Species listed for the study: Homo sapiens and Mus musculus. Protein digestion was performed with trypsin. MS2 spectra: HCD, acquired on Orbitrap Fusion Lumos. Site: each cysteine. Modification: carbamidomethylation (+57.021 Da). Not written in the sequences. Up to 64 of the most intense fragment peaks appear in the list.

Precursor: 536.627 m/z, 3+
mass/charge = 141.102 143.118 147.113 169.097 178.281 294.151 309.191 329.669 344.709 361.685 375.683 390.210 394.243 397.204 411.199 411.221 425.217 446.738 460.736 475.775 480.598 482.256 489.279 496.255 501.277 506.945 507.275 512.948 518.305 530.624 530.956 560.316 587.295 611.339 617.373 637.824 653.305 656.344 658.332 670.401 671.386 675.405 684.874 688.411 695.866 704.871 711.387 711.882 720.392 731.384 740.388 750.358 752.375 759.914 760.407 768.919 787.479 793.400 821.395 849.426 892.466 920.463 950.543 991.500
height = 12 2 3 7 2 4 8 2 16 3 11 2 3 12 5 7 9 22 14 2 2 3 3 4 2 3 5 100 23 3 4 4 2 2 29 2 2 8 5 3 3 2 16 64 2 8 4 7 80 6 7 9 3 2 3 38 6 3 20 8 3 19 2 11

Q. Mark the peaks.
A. y1 at 147.113, y5 at 518.305, y6 at 617.373, y6 2+ at 309.191, y7 at 688.411, y7 2+ at 344.709, y8 at 787.479, y8 2+ at 394.243, y9 at 950.543, y9 2+ at 475.775, y11 2+ at 611.339, y12 2+ at 684.874, y13 2+ at 720.392, y13 3+ at 480.598, y14 2+ at 768.919, y14 3+ at 512.948, b2 at 169.097, b6 at 658.332, b6 2+ at 329.669, b7 at 821.395, b7 2+ at 411.199, b8 at 920.463, b8 2+ at 460.736, b9 at 991.500, b9 2+ at 496.255, b14 2+ at 731.384, y5-NH3 at 501.277, y7-H2O at 670.401, y7-NH3 at 671.386, y13-H2O 2+ at 711.387, y13-NH3 2+ at 711.882, y14-H2O 2+ at 759.914, y14-NH3 2+ at 760.407, a2 at 141.102, a7 at 793.400, a8 at 892.466, precursor-H2O 3+ at 530.624, precursor-NH3 3+ at 530.956, int(PAFRD) at 587.295, int(PAFRDY) at 750.358

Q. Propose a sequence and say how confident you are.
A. APAFRDYVAVARGSK
Probability correct: 0.99
Also possible: none